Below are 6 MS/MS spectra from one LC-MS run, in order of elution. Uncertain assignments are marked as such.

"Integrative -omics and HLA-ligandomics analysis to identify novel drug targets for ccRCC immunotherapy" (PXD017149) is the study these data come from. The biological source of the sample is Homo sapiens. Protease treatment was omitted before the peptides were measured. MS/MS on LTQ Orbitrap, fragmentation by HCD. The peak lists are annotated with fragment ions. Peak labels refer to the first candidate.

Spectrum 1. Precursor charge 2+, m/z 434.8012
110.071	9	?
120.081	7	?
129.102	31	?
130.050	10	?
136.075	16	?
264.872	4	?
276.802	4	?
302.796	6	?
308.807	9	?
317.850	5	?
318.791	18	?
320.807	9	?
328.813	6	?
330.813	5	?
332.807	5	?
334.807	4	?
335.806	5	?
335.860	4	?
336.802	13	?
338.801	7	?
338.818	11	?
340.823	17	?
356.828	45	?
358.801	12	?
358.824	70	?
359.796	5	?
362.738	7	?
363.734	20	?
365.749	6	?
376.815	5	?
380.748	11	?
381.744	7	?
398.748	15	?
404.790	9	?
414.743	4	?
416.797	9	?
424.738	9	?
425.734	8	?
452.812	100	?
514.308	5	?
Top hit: not identified

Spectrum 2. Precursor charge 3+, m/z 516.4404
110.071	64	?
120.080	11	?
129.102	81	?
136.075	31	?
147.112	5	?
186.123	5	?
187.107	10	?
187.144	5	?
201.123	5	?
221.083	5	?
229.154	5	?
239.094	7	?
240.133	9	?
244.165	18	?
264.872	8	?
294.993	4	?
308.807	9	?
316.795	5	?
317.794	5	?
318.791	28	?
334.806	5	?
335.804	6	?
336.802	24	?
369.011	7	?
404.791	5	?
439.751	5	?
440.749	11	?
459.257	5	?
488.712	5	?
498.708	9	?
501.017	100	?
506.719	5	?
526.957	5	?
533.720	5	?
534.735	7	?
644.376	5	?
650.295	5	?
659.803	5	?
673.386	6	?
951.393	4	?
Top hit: none found

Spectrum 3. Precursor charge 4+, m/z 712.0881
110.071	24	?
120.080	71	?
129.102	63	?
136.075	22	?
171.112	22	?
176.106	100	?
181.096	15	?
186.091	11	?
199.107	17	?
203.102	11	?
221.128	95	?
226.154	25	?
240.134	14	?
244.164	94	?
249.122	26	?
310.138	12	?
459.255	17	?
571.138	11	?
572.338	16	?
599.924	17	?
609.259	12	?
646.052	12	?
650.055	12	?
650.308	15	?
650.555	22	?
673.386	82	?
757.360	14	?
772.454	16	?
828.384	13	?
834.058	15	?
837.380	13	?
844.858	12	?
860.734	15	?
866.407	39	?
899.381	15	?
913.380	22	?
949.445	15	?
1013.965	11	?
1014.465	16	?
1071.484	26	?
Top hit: unidentified

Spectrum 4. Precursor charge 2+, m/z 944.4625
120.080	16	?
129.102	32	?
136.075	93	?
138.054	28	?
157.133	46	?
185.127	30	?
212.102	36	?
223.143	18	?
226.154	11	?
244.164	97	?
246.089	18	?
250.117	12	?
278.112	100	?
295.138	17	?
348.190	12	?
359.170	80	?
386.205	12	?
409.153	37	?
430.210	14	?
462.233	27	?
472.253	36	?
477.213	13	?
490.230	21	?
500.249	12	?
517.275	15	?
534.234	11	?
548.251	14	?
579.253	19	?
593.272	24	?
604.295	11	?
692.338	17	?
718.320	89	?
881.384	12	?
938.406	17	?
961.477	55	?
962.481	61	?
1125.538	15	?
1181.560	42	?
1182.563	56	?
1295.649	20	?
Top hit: no peptide assigned
Seems to contain ions of: AIYNMIGYPNFIMDPK/2 at m/z 943.96, with b2 185.127, y2 244.164, b3 348.190, b4 462.233, y4 490.230, b5 593.272, y8 961.477, y10 1181.560

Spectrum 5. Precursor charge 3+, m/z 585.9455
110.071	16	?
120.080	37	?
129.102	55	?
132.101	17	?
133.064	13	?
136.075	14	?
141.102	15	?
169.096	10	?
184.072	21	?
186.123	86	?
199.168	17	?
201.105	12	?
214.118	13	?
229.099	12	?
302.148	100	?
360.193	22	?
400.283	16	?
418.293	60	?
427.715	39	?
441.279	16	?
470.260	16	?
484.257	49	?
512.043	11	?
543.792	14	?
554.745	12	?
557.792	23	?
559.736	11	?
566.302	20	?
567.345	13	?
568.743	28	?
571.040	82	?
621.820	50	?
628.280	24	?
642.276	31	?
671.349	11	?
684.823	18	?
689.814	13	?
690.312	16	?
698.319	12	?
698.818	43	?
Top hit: not identified

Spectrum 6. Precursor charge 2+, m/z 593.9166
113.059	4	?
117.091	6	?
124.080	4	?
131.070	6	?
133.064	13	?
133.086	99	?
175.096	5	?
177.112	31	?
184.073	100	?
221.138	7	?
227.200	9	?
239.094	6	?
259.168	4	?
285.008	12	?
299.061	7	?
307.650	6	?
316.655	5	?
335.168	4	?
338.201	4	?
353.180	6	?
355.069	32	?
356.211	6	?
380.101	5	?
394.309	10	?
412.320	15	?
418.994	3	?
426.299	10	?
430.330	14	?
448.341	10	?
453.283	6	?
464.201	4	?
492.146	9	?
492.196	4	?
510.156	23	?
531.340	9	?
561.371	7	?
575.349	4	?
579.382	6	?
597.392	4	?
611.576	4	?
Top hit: no reliable match